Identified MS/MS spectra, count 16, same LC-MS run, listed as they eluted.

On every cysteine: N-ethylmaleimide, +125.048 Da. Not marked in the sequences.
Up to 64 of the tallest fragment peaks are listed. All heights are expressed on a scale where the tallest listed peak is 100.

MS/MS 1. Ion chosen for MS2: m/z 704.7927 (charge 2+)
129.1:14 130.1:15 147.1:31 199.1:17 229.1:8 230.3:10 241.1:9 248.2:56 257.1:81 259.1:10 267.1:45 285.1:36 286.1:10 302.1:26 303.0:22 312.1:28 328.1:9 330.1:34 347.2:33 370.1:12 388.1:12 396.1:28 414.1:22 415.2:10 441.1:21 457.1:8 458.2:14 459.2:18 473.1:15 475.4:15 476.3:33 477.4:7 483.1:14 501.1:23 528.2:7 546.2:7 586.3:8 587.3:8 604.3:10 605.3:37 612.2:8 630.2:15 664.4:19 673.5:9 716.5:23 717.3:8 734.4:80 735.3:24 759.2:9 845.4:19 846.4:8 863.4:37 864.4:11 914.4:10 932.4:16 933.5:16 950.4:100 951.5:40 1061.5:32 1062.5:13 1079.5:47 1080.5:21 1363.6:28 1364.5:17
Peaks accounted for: 147.1 is y1 +K | 248.2 is y2 +T | 347.2 is y3 +V | 476.3 is y4 +E | 605.3 is y5 +E | 734.4 is y6 +E | 863.4 is y7 +E | 950.4 is y8 +S | 1079.5 is y9 +E | 330.1 is b2 +CT | 459.2 is b3 +E | 546.2 is b4 +S | 129.1 is y1-18 | 130.1 is y1-17 | 458.2 is y4-18 | 587.3 is y5-18 | 845.4 is y7-18 | 932.4 is y8-18 | 312.1 is b2-18 | 441.1 is b3-18 | 528.2 is b4-18 | 302.1 is a2 | 477.4 is y4 iso1 | 735.3 is y6 iso1 | 864.4 is y7 iso1 | 951.5 is y8 iso1 | 1080.5 is y9 iso1
Proposed peptides:
  CTESEEEEVTK 0.99
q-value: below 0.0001 | Order not shown by the fragments: C1-T2

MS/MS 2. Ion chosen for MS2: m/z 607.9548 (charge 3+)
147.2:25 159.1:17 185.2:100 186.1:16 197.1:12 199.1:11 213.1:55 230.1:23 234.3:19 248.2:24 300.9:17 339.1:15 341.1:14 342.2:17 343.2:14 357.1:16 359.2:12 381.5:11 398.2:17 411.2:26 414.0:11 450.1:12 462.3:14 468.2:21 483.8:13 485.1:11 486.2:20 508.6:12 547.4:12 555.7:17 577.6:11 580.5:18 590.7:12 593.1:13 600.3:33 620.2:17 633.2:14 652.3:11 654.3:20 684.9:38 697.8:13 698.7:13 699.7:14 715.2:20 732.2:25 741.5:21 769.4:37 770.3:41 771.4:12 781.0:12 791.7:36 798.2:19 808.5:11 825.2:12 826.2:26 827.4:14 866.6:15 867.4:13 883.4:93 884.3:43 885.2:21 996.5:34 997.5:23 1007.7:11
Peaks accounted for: 147.2 is y1 +K | 248.2 is y2 +T | 411.2 is y3 +Y | 654.3 is y5 +NE | 769.4 is y6 +D | 883.4 is y7 +N | 996.5 is y8 +L | 620.2 is y10^2 +DQ | 213.1 is b2 +VI | 342.2 is b3 +E | 486.2 is b5 +SG | 414.0 is b8^2 +PDQ | 230.1 is y2-18 | 185.2 is a2 | 884.3 is y7 iso1 | 997.5 is y8 iso1
Proposed peptides:
  VIESGPDQLNDNEYTK 0.99
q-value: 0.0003 | Order not shown by the fragments: V1-I2, S4-G5, D7-Q8, N12-E13

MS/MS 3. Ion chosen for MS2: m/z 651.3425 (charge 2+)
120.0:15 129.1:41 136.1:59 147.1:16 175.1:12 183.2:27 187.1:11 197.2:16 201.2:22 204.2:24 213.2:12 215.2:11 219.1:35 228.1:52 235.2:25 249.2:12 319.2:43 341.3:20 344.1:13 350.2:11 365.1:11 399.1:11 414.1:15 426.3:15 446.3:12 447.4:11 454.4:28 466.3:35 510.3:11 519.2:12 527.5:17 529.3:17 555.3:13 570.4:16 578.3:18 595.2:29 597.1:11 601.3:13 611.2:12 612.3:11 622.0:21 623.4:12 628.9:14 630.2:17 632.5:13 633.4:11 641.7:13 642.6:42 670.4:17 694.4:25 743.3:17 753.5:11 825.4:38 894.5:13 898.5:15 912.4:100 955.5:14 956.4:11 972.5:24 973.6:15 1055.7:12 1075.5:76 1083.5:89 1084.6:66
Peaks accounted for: 219.1 is y2 +LS | 341.3 is b3 +KIV | 454.4 is b4 +I | 555.3 is b5 +T | 670.4 is b6 +D | 898.5 is b7 +C | 955.5 is b8 +G | 1083.5 is b9 +Q | 201.2 is y2-18 | 426.3 is a4 | 642.6 is parent-18^2 | 956.4 is b8 iso1 | 1084.6 is b9 iso1
Proposed peptides:
  KIVITDCGQLS 0.99
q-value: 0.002 | Order not shown by the fragments: K1-V3, L10-S11

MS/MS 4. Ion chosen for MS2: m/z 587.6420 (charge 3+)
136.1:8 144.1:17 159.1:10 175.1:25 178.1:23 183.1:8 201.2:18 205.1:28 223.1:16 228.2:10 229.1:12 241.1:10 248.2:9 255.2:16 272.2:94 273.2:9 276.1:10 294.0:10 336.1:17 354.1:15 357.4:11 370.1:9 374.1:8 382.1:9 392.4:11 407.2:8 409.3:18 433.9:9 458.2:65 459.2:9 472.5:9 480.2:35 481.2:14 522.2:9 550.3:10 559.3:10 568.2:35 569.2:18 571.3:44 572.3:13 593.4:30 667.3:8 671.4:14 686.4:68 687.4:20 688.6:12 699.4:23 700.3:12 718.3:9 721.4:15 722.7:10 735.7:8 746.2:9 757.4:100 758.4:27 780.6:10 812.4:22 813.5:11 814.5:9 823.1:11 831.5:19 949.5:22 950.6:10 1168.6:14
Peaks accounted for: 175.1 is y1 +R | 409.3 is y3 +YA | 480.2 is y4 +A | 593.4 is y5 +I | 721.4 is y6 +Q | 949.5 is y7 +C | 831.5 is y13^2 | 201.2 is b2 +VT | 699.4 is b6 | 812.4 is b7 +I | 1168.6 is b9 +CQ | 671.4 is a6 | 136.1 is Imm-Y | 481.2 is y4 iso1 | 700.3 is b6 iso1 | 813.5 is b7 iso1 | 950.6 is y7 iso1
Proposed peptides:
  VTNRDIICQIAYAR 0.99
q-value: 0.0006 | Order not shown by the fragments: N3-I6, Y12-A13

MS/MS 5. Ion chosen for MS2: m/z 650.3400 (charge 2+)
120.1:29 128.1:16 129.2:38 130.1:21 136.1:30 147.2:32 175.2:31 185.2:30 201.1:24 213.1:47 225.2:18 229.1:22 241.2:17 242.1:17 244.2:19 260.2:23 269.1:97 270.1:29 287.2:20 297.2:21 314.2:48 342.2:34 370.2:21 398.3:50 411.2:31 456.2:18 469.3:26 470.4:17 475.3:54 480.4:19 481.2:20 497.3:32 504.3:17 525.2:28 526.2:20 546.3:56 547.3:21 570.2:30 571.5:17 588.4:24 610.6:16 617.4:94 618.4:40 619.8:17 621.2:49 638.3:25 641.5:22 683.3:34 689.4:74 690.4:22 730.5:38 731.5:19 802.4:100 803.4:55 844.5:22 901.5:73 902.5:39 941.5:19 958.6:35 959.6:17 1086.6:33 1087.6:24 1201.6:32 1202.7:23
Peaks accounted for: 147.2 is y1 +K | 260.2 is y2 +L | 475.3 is y4 +SQ | 546.3 is y5 +A | 617.4 is y6 +A | 730.5 is y7 +L | 844.5 is y8 +N | 958.6 is y9 +N | 342.2 is b2 +CL | 456.2 is b3 +N | 570.2 is b4 +N | 683.3 is b5 +L | 129.2 is y1-18 | 370.2 is y3-18 | 201.1 is a1 | 314.2 is a2 | 641.5 is parent-18^2 | 547.3 is y5 iso1 | 618.4 is y6 iso1 | 731.5 is y7 iso1 | 959.6 is y9 iso1
Proposed peptides:
  CLNNLAASQLK 0.99
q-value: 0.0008 | Order not shown by the fragments: C1-L2, S8-Q9

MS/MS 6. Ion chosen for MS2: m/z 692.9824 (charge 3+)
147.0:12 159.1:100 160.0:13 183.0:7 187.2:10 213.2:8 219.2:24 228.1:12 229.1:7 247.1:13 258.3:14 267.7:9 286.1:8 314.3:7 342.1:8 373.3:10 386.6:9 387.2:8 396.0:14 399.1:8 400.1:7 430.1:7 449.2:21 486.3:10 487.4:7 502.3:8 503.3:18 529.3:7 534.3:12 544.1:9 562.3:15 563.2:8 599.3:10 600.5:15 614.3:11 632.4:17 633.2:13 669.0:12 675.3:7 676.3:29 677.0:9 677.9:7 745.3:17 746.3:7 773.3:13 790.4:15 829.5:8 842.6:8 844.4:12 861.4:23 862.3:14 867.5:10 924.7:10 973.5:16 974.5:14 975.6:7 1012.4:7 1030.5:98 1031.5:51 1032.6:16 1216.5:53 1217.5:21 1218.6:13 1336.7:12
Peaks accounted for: 147.0 is y1 +K | 503.3 is y4 +QVE | 632.4 is y5 +E | 745.3 is y6 +L | 373.3 is y6^2 | 973.5 is y7 +C | 1030.5 is y8 +G | 1216.5 is y9 +W | 247.1 is b2 +M(ox)V | 449.2 is b4 +SD | 562.3 is b5 +I | 676.3 is b6 +N | 790.4 is b7 +N | 861.4 is b8 +A | 486.3 is y4-17 | 614.3 is y5-18 | 1012.4 is y8-18 | 773.3 is b7-17 | 844.4 is b8-17 | 219.2 is a2 | 159.1 is Imm-W | 746.3 is y6 iso1 | 862.3 is b8 iso1 | 1031.5 is y8 iso1 | 1217.5 is y9 iso1
Proposed peptides:
  M(ox)VSDINNAWGCLEQVEK 0.99
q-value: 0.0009 | Protein's organism: Homo sapiens | Order not shown by the fragments: M1-V2, S3-D4, Q14-E16

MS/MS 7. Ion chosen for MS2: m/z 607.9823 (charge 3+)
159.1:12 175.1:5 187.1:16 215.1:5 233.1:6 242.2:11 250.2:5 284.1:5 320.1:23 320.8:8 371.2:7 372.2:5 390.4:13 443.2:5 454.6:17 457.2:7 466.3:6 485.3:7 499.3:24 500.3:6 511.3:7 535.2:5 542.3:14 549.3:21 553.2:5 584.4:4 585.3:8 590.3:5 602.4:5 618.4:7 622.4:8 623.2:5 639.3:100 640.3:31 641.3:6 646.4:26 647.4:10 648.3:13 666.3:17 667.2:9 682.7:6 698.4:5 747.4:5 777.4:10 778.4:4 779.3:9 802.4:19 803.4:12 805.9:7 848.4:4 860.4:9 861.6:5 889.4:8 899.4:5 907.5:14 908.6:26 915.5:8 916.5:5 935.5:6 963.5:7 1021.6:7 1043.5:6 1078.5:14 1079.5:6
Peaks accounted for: 175.1 is y1 +R | 371.2 is y3 +PV | 485.3 is y5 +GG | 542.3 is y6 +G | 639.3 is y7 +P | 320.1 is y7^2 | 802.4 is y8 +Y | 915.5 is y9 +L | 1043.5 is y10 +Q | 466.3 is b5 | 553.2 is b6 +S | 666.3 is b7 +I | 779.3 is b8 +I | 390.4 is b8^2 | 907.5 is b9 +Q | 454.6 is b9^2 | 622.4 is y7-17 | 187.1 is b2-18 | 535.2 is b6-18 | 648.3 is b7-18 | 889.4 is b9-18 | 640.3 is y7 iso1 | 667.2 is b7 iso1 | 803.4 is y8 iso1 | 916.5 is y9 iso1
Proposed peptides:
  M(ox)GGFGSIIQLYPGGGPVR 0.99
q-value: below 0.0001 | Protein's organism: Homo sapiens | Order not shown by the fragments: M1-G5, P16-V17

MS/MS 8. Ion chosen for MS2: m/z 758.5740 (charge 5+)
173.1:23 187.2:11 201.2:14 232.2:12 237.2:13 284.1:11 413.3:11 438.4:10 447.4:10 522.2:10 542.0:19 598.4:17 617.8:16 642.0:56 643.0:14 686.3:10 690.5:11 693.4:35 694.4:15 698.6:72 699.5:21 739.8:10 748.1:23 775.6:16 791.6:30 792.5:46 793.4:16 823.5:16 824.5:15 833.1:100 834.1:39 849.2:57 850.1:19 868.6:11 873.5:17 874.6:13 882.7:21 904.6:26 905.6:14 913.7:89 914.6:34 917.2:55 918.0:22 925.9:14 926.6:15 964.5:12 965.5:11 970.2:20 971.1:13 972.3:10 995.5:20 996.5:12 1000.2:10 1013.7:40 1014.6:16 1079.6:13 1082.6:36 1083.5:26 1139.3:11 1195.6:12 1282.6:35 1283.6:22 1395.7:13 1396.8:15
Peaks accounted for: 232.2 is y2 +GR | 173.1 is y3^2 +I | 686.3 is y5 +CI | 823.5 is y6 +H | 995.5 is y8 +GD | 1082.6 is y9 +S | 542.0 is y9^2 | 1195.6 is y10 +L | 598.4 is y10^2 | 1282.6 is y11 +S | 642.0 is y11^2 | 1395.7 is y12 +I | 791.6 is y14^2 +SV | 849.2 is y15^2 +D | 913.7 is y16^2 +E | 970.2 is y17^2 +I | 1013.7 is y18^2 +S | 1000.2 is y28^3 | 237.2 is b2 +HV | 522.2 is b5 +GDL | 693.4 is b7 +GN | 792.5 is b8 +V | 447.4 is b9^2 +T | 964.5 is b10 +A | 1079.6 is b11 +D | 690.5 is b14^2 +KDG | 739.8 is b15^2 +V | 775.6 is b16^2 +A | 833.1 is b17^2 +D | 882.7 is b18^2 +V | 925.9 is b19^2 +S | 617.8 is b19^3 | 873.5 is b18-18^2 | 917.2 is b19-18^2 | 698.6 is b21^3 or y12^2 | 694.4 is b7 iso1 | 793.4 is b8 iso1 | 996.5 is y8 iso1 | 1083.5 is y9 iso1 | 1283.6 is y11 iso1
Proposed peptides:
  HVGDLGNVTADKDGVADVSIEDSVISLSGDHCIIGR 0.99
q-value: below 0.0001 | Protein's organism: Homo sapiens | Order not shown by the fragments: H1-V2, G3-L5, G6-N7, K12-G14, S23-V24, G29-D30, C32-I33, G35-R36

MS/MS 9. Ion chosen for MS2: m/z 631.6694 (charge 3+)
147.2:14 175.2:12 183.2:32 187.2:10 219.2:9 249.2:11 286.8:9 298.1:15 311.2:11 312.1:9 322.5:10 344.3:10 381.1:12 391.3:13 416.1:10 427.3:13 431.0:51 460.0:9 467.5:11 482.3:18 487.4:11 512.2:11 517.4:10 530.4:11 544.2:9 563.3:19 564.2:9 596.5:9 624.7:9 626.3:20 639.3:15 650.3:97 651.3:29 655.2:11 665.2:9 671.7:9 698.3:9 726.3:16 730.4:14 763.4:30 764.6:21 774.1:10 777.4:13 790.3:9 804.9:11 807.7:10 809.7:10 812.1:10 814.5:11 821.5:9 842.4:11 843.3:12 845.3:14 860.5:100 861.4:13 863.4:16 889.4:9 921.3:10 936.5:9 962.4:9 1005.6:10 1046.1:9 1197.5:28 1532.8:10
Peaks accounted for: 175.2 is y1 +R | 416.1 is y3 +LQ | 563.3 is y4 +F | 650.3 is y5 +S | 763.4 is y6 +L | 860.5 is y7 +P | 431.0 is y7^2 | 790.3 is b7 | 517.4 is b9^2 +NE | 842.4 is y7-18 | 730.4 is b13-18^2 | 187.2 is a2 | 564.2 is y4 iso1 | 651.3 is y5 iso1 | 861.4 is y7 iso1
Proposed peptides:
  ITM(ox)PIAFNEPLSFLQR 0.99
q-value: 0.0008 | Order not shown by the fragments: I1-F7, N8-E9, L14-Q15

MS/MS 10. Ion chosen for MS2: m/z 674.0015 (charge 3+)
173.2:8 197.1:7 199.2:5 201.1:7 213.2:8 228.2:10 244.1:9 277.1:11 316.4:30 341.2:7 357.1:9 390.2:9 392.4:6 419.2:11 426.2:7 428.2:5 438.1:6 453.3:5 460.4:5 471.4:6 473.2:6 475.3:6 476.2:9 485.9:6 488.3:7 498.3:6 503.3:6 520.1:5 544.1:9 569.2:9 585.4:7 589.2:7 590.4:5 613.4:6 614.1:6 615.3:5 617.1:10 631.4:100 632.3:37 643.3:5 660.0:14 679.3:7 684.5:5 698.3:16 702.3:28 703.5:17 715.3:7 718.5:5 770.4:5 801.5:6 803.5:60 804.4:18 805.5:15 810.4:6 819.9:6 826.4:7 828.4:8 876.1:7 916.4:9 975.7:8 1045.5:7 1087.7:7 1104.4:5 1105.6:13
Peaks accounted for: 419.2 is y4 | 631.4 is y6 +PD | 316.4 is y6^2 | 702.3 is y7 +A | 803.5 is y8 +T | 916.4 is y9 +I | 1045.5 is y10 +E | 715.3 is b7 | 828.4 is b8 +I | 975.7 is b9 +M(ox) | 1104.4 is b10 +E | 660.0 is b12^2 +IT | 801.5 is b15^2 +APD | 228.2 is b3-18 | 341.2 is b4-18 | 698.3 is b7-17 | 810.4 is b8-18 | 632.3 is y6 iso1 | 703.5 is y7 iso1 | 804.4 is y8 iso1
Proposed peptides:
  GTSLENLIM(ox)EITAPDSQGK 0.99
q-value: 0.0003 | Protein's organism: Homo sapiens | Order not shown by the fragments: G1-L7, P14-D15, S16-K19

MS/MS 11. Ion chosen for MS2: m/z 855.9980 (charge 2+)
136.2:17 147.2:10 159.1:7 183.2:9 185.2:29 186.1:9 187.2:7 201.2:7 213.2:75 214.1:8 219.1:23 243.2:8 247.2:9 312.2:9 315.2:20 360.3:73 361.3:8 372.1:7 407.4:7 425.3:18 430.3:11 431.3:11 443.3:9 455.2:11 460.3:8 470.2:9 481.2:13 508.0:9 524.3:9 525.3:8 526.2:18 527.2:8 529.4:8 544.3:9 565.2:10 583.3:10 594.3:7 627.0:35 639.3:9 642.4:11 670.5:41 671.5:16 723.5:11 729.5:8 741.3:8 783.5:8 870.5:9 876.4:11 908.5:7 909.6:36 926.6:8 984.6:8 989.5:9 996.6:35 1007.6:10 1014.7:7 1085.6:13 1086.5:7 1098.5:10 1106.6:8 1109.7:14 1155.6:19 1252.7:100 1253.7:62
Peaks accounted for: 147.2 is y1 +K | 460.3 is y4 +TIV | 670.5 is y6 +PL | 783.5 is y7 +I | 870.5 is y8 +S | 1098.5 is y9 +C | 1155.6 is y10 +G | 1252.7 is y11 +P | 627.0 is y11^2 | 213.2 is b2 +IV | 360.3 is b3 +F | 443.3 is y4-17 | 185.2 is a2 | 361.3 is b3 iso1 | 671.5 is y6 iso1 | 1253.7 is y11 iso1
Proposed peptides:
  IVFVPGCSIPLTIVK 0.99
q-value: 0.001 | Protein's organism: Homo sapiens | Order not shown by the fragments: I1-V2, P10-L11, T12-V14

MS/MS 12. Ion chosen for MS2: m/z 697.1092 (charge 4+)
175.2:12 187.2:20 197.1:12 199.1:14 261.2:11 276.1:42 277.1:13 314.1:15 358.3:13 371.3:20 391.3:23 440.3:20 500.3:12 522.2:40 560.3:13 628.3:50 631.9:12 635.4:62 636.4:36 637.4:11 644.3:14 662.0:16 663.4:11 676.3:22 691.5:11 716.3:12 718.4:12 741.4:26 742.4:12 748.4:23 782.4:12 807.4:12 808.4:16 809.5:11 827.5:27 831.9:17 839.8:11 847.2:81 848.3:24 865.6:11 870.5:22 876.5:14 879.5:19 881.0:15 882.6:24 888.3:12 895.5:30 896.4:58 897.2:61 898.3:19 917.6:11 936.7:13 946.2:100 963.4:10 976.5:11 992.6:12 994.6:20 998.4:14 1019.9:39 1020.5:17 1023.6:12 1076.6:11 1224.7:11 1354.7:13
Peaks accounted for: 175.2 is y1 +R | 276.1 is y2 +T | 391.3 is y3 +D | 522.2 is y4 +M | 635.4 is y5 +L | 748.4 is y6 +L | 895.5 is y7 +F | 994.6 is y8 +V | 371.3 is b3 +RDV | 500.3 is b4 +E | 628.3 is b5 +Q | 741.4 is b6 +L | 870.5 is b7 +E | 998.4 is b8 +Q | 1224.7 is b10 +LI | 847.2 is b14^2 | 896.4 is b15^2 +V | 946.2 is b16^2 +V | 1019.9 is b17^2 +F | 976.5 is y8-18 | 742.4 is b6 iso1
Proposed peptides:
  RDVEQLEQLIESHDVVFLLMDTR 0.99
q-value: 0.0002 | Protein's organism: Homo sapiens | Order not shown by the fragments: R1-V3, E11-D14

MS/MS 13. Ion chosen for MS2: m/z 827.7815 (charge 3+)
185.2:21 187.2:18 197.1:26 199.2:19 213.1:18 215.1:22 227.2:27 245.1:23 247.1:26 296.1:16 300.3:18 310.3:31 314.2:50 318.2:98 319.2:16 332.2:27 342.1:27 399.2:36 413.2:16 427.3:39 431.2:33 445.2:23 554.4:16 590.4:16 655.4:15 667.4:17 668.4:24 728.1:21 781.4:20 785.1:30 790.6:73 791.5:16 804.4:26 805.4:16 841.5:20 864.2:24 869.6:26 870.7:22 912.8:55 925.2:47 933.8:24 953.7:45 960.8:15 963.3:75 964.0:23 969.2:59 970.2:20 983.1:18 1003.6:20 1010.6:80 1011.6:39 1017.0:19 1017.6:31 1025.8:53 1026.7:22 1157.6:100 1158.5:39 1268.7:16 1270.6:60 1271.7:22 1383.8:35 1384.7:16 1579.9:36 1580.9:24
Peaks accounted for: 912.8 is y8 | 1025.8 is y9 +L | 841.5 is y15^2 | 785.1 is y21^3 | 314.2 is b3 +ELA | 655.4 is b6-17 | 215.1 is a2 or b4^2 | 1026.7 is y9 iso1
Proposed peptides:
  ELADENQTLKEANLLNAVIVQR 0.90
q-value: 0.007 | Protein's organism: Mus musculus | Order not shown by the fragments: L2-A3, D4-Q7, T8-N13, L15-R22

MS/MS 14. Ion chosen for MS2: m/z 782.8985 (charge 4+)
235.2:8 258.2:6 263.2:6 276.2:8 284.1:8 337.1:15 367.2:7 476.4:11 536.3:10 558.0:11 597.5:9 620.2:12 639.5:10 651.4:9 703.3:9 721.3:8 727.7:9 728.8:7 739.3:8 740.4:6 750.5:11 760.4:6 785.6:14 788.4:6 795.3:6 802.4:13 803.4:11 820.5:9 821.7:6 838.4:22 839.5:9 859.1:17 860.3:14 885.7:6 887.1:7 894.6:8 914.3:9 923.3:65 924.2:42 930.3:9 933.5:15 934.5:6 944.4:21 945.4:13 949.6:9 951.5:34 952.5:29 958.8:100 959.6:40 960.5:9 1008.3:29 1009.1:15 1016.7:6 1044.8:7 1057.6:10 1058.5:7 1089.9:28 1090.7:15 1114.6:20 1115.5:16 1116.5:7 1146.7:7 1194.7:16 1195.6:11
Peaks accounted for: 276.2 is y2 +EK | 536.3 is y4 +FL | 651.4 is y5 +D | 750.5 is y6 +V | 944.4 is y8 +GH | 1057.6 is y9 +I | 1194.7 is y10 +H | 785.6 is y13^2 +DLF | 859.1 is y14^2 +F | 923.3 is y16^2 +GA | 958.8 is y17^2 +A | 639.5 is y17^3 | 1008.3 is y18^2 +V | 1089.9 is y19^2 +Y | 739.3 is b7 | 838.4 is b8 +V | 951.5 is b9 +I | 476.4 is b9^2 | 1114.6 is b10 +Y | 258.2 is y2-18 | 949.6 is y17-18^2 | 337.1 is b3-18 | 620.2 is b6-18 | 721.3 is b7-18 | 933.5 is b9-18 | 894.6 is b17^2 or y15^2 | 839.5 is b8 iso1 | 945.4 is y8 iso1 | 1058.5 is y9 iso1 | 1115.5 is b10 iso1 | 1195.6 is y10 iso1
Proposed peptides:
  EPQPGETVIYVAGAFDLFHIGHVDFLEK 0.99
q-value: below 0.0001 | Protein's organism: Homo sapiens | Order not shown by the fragments: E1-T7, G13-A14, D16-F18, G21-H22, F25-L26, E27-K28

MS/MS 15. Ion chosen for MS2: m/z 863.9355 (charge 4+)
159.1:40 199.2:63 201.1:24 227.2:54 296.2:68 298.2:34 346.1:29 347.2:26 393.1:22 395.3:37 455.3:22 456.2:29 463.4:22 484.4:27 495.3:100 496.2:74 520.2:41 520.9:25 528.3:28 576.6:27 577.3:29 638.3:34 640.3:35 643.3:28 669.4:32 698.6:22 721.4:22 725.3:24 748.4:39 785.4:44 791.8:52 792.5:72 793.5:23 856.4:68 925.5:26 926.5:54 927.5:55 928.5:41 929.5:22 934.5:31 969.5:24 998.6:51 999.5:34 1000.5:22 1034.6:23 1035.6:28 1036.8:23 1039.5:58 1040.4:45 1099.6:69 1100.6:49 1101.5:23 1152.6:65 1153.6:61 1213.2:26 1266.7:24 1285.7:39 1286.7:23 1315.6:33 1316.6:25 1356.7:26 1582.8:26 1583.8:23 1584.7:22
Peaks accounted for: 347.2 is y3 +ATR | 638.3 is y5 +YQ | 785.4 is y6 +M(ox) | 393.1 is y6^2 | 856.4 is y7 +A | 927.5 is y8 +A | 998.6 is y9 +A | 1099.6 is y10 +T | 1285.7 is y11 +W | 643.3 is y11^2 | 1356.7 is y12 +A | 1582.8 is y14 +PE | 227.2 is b2 +II | 395.3 is b4 +PA | 1152.6 is b10 | 199.2 is a2 | 296.2 is a3 | 159.1 is Imm-W | 928.5 is y8 iso1 | 999.5 is y9 iso1 | 1100.6 is y10 iso1 | 1286.7 is y11 iso1 | 1583.8 is y14 iso1
Proposed peptides:
  IIPALSNWEQILYVTEPEAWTAAAM(ox)YQATR 0.90
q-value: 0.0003 | Protein's organism: Homo sapiens | Order not shown by the fragments: P3-A4, L5-Q10, I11-E16, P17-E18, Y26-Q27, A28-R30

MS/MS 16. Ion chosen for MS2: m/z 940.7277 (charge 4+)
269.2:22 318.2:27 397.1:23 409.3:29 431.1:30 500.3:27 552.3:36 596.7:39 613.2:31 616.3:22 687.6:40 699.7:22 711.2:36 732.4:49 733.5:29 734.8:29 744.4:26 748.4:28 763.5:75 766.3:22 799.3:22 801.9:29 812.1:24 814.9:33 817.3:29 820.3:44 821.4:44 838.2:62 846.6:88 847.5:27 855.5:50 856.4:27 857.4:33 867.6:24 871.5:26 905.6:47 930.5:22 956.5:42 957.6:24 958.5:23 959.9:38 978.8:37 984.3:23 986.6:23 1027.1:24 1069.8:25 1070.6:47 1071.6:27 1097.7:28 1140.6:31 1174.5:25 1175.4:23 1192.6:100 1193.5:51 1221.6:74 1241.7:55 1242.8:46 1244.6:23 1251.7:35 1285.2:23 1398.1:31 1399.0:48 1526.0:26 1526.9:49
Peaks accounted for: 409.3 is y3 +YVK | 318.2 is y5^2 +LL | 732.4 is y6 +P | 956.5 is y8 +SH | 1069.8 is y9 +L | 1140.6 is y10 +A | 1241.7 is y11 +T | 1398.1 is y13 +GV | 734.8 is y14^2 +A | 1526.0 is y15 +G | 763.5 is y15^2 | 855.5 is y17^2 +AL | 978.8 is y19^2 +FV | 1070.6 is y21^2 +AL | 1285.2 is y25^2 | 748.4 is b9 | 1192.6 is b14 | 846.6 is b19^2 | 817.3 is b10-18 | 1174.5 is b14-18 | 733.5 is y6 iso1 | 957.6 is y8 iso1 | 1175.4 is b14-18 iso1 | 1193.5 is b14 iso1 | 1242.8 is y11 iso1
Proposed peptides:
  M(ox)DGGSGGLGSGDNAPTTEALFVALGAGVTALSHPLLYVK 0.90
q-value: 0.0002 | Protein's organism: Homo sapiens | Order not shown by the fragments: M1-G9, S10-A14, P15-E18, F21-V22, A23-L24, G27-V28, S32-H33, Y37-K39

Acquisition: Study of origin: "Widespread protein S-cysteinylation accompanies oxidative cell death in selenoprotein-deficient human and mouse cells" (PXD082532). Species listed for the study: Homo sapiens and Mus musculus. Sample conditions: extract: in-gel tryptic digest. Protein cleavage by trypsin. MS/MS on Orbitrap Fusion Lumos, fragmentation by HCD. The fragment scans are low resolution (about ±0.5 m/z).